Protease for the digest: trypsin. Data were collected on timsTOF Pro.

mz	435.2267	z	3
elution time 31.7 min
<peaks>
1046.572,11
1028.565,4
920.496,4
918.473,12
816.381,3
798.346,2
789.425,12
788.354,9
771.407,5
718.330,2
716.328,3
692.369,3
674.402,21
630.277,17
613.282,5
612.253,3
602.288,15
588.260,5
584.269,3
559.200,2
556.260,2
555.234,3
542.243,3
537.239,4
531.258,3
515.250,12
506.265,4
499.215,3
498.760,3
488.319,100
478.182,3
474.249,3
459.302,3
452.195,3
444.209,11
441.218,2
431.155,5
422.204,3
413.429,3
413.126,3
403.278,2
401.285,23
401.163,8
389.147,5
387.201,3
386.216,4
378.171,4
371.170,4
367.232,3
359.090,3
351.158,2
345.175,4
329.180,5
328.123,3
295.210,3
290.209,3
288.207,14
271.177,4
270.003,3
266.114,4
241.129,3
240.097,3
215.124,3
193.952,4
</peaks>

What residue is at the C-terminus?
R (arginine).

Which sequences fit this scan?
GEAKEDWSILR (0.99)

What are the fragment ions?
488.32 is y4 | 401.29 is y3 | 674.40 is y5 | 630.28 is b6 | 288.21 is y2 | 789.43 is y6 | 515.25 is b5 | 918.47 is y7 | 1046.57 is y8 | 444.21 is int AKED | 389.15 is int DWS | 771.41 is y6-H2O | 431.16 is int EDW | 271.18 is y2-NH3 | 386.22 is y6-H2O²⁺ | 1028.57 is y8-H2O | 240.10 is b3-H2O | 452.20 is b8²⁺ | 612.25 is b6-H2O | 798.35 is b7-H2O

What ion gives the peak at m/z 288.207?
m/z 288.207 = y2; the last 2 residues (LR), charge 1+.